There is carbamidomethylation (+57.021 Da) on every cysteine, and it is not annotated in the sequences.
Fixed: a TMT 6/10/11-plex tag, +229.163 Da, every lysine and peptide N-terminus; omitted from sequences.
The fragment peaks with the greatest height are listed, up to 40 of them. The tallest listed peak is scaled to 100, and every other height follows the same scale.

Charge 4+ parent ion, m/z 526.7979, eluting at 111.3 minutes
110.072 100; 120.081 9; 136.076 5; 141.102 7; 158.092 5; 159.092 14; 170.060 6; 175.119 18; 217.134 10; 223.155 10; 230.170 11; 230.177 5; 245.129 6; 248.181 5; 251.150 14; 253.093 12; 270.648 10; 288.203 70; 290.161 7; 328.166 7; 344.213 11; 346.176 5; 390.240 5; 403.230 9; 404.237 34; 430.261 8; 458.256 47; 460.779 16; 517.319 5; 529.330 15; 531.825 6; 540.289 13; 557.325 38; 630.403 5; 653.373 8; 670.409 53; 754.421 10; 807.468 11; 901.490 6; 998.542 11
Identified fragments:
110.072 → Imm-H
120.081 → Imm-F
158.092 → y1-NH3
159.092 → Imm-W
175.119 → y1
217.134 → int(PF-CO)
223.155 → int(LH-CO)
230.170 → whole tag
245.129 → int(PF)
251.150 → int(LH)
253.093 → int(HD)
270.648 → y4++
288.203 → y2
328.166 → int(PFT-H2O)
344.213 → b1
346.176 → int(PFT)
403.230 → y3
404.237 → b5++
430.261 → a2
458.256 → b2
460.779 → b6++
529.330 → a3
540.289 → y4
557.325 → b3
653.373 → y5
670.409 → b4
754.421 → y6
807.468 → b5
901.490 → y7
998.542 → y8
Suggested sequence: NNVLHLWPFTIHDLR
Confidence in the match: secure
Modifications: only the fixed ones | Elemental formula: C96[13C]4H151N26[15N]O23 | Calculated monoisotopic mass: 2103.1581 Da | Precursor mass error: +2.1 ppm | Cleavages seen: 14 of 14 | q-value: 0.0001 | Stretches of unproven order: none

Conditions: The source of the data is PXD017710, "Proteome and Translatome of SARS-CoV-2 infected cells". Taxon: Homo sapiens. Experimental condition: run type: fraction series; material: cells; fraction: 8. Cleaved with trypsin. The spectra come from Q Exactive HF, and fragmentation was by HCD.